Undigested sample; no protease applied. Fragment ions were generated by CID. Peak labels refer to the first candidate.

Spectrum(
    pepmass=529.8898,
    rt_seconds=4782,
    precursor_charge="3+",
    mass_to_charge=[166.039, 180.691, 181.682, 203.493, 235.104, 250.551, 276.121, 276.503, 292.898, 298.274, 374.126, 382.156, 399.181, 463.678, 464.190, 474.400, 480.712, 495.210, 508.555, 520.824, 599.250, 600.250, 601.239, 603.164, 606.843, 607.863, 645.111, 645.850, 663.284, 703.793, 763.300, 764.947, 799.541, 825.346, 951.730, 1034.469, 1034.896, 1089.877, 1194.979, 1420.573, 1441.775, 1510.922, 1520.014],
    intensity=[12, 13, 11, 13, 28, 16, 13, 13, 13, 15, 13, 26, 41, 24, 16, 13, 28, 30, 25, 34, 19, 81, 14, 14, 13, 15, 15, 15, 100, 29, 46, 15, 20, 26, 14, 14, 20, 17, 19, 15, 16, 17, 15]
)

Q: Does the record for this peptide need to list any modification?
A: Yes. Modification entry: oxidation on M10.

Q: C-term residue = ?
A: It is tyrosine (Y).

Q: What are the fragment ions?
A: 235.10: a2; 382.16: y5++; 508.56: precursor-CH4SO+++; 599.25: y8++; 600.25: y4; 663.28: y9++; 703.79: b10++; 763.30: y5; 825.35: b6

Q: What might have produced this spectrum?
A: DFQRDYYDRM[+15.9949]Y, probability 0.99